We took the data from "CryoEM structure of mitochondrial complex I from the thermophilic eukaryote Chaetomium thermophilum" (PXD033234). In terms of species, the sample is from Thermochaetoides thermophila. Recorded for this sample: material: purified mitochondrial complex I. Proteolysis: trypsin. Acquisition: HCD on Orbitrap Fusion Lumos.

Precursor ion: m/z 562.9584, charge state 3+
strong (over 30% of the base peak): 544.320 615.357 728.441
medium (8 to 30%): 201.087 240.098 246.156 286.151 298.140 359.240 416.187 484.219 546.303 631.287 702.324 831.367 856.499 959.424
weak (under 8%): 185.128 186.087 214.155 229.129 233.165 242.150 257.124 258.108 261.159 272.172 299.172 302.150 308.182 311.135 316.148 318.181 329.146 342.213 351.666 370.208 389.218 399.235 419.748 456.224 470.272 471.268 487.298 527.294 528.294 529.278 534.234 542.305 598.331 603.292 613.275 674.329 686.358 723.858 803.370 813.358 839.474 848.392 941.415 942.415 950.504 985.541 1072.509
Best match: PAEWFAEQLAGQIAR
Match confidence: almost certain
Other candidates: none
Modifications: none; Formula: C77H115N21O22; Calculated monoisotopic mass: 1685.8526 Da; Error: +0.5 ppm; Explained intensity: 81%; Bonds covered: 11 of 14; Neutral mass: 1685.853 Da
Assigned peaks:
int. LA: 185.13
int. GQ: 186.09
int. AE: 201.09
int. QL-CO: 214.16
y2-NH3: 229.13
int. EQ-H2O: 240.10
int. QL: 242.15
y2: 246.16
int. AGQ: 257.12
int. EQ: 258.11
b3: 298.14
int. GQI: 299.17
y6++: 308.18
int. AEQ-H2O: 311.14
int. AEQ: 329.15
y3-NH3: 342.21
y3: 359.24
int. QLAG: 370.21
a4: 456.22
y4-NH3: 470.27
b4: 484.22
y4: 487.30
y5-NH3: 527.29
int. AEWF: 534.23
y5: 544.32
y6-NH3: 598.33
a5: 603.29
b5-H2O: 613.28
y6: 615.36
b5: 631.29
a6: 674.33
y12-H2O++: 686.36
b6: 702.32
y7: 728.44
a7: 803.37
b7-H2O: 813.36
b7: 831.37
y8-NH3: 839.47
y8: 856.50
b8-H2O: 941.42
b8-H2O M+1: 942.42
b8: 959.42
y9: 985.54
b9: 1072.51